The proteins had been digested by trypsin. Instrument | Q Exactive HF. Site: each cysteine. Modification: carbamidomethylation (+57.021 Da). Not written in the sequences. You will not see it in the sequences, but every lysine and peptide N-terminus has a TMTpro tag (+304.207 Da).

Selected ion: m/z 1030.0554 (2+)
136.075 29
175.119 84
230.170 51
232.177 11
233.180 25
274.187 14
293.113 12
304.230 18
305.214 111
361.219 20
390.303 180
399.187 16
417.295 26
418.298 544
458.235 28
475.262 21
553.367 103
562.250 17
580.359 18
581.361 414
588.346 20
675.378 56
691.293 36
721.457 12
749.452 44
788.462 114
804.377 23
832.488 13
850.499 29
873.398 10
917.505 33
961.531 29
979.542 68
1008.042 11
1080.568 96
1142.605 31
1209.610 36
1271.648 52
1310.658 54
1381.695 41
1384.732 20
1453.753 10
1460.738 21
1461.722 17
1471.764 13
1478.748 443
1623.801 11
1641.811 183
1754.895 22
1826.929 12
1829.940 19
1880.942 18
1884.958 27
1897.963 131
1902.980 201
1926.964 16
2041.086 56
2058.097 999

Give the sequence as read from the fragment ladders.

Neutral precursor mass: 2058.096 Da, from m/z 1030.0554 at charge 2+.

y ions in order from the C-terminus, measured from water plus a proton (19.018):
y1 175.119: +156.101 = R
y2 274.187: +99.068 = V
y3 361.219: +87.032 = S
y4 475.262: +114.043 = N
y5 588.346: +113.084 = L/I
y6 675.378: +87.032 = S
y7 788.462: +113.084 = L/I
y8 917.505: +129.043 = E
y9 1080.568: +163.063 = Y
y10 1209.610: +129.042 = E
y11 1310.658: +101.048 = T
y12 1381.695: +71.037 = A
y13 1478.748: +97.053 = P
y14 1641.811: +163.063 = Y
Last y ion to MH+: 417.29 = L/I with the terminal +304.21

The b series is read from the N-terminus and starts from a proton (1.007):
b1 418.298: +417.291 = L/I with the terminal +304.21
b2 581.361: +163.063 = Y
b4 749.452: +168.091 = possibly A + P (order not shown)
b5 850.499: +101.047 = T
b6 979.542: +129.043 = E
b7 1142.605: +163.063 = Y
b8 1271.648: +129.043 = E
b9 1384.732: +113.084 = L/I
b10 1471.764: +87.032 = S

The match is the peptide LYPATEYEISLNSVR. Its calculated mass is 2058.096 Da. Telling L from I takes more than these masses.

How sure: near certain, 99%
Identified fragments: 136.08 (imm. Y), 175.12 (y1), 274.19 (y2), 293.11 (internal EY), 305.21 (intact tag), 361.22 (y3), 390.30 (a1), 399.19 (internal PATE), 418.30 (b1), 458.24 (y4-NH3), 475.26 (y4), 553.37 (a2), 562.25 (internal PATEY), 581.36 (b2), 588.35 (y5), 675.38 (y6), 691.29 (internal PATEYE), 721.46 (a4), 749.45 (b4), 788.46 (y7), 832.49 (b5-H2O), 850.50 (b5), 917.51 (y8), 961.53 (b6-H2O), 979.54 (b6), 1080.57 (y9), 1142.61 (b7), 1209.61 (y10), 1271.65 (b8), 1310.66 (y11), 1381.70 (y12), 1384.73 (b9), 1453.75 (b10-H2O), 1460.74 (y13-H2O), 1461.72 (y13-NH3), 1471.76 (b10), 1478.75 (y13), 1623.80 (y14-H2O), 1641.81 (y14)